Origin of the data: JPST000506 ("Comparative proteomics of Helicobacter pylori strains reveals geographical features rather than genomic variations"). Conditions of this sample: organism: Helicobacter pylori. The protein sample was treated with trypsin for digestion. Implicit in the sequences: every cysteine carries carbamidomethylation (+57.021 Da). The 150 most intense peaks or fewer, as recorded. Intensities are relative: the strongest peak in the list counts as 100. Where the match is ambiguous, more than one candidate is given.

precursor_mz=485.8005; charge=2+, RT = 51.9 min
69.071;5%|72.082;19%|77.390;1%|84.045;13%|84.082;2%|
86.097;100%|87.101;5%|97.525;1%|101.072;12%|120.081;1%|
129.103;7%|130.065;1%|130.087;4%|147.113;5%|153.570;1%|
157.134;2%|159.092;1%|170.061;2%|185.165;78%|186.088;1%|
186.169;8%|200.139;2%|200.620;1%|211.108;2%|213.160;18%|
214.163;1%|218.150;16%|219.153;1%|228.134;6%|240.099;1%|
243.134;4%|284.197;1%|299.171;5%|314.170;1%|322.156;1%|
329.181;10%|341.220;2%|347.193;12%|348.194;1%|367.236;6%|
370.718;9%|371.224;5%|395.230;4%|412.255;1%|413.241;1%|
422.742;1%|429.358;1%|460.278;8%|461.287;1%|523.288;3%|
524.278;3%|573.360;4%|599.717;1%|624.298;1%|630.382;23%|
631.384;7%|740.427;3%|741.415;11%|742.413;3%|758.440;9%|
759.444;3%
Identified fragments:
mz,ion
147.113,y1
218.150,y2
347.193,y3
460.278,y4
573.360,y5
630.382,y6
758.440,y7
213.160,b2
341.220,b3
129.103,y1-H2O
130.087,y1-NH3
200.139,y2-H2O
329.181,y3-H2O
740.427,y7-H2O
741.415,y7-NH3
370.718,y7-H2O 2+
185.165,a2
186.088,internal QG
228.134,internal VQ
243.134,internal IE
284.197,internal GLI
299.171,internal QGL
314.170,internal IEA
412.255,internal QGLI
413.241,internal GLIE
72.082,imm(V)
84.045,imm(E-H2O)
84.082,imm(K-NH3)
86.097,imm(L/I)
101.072,imm(Q)
87.101,imm(L/I) isotope
186.169,a2 isotope
214.163,b2 isotope
219.153,y2 isotope
348.194,y3 isotope
631.384,y6 isotope
742.413,y7-NH3 isotope
759.444,y7 isotope
Potential peptides:
* IVQGLIEAK	99%
Modified residues: none
Theoretical neutral mass: 969.5859 Da
Error: +0.6 ppm
Bond coverage: 7 of 8
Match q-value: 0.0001
From protein: Lon protease (lon, P55995)
Location: 417-425
Taxon: Helicobacter pylori
Observed mass: 969.586 Da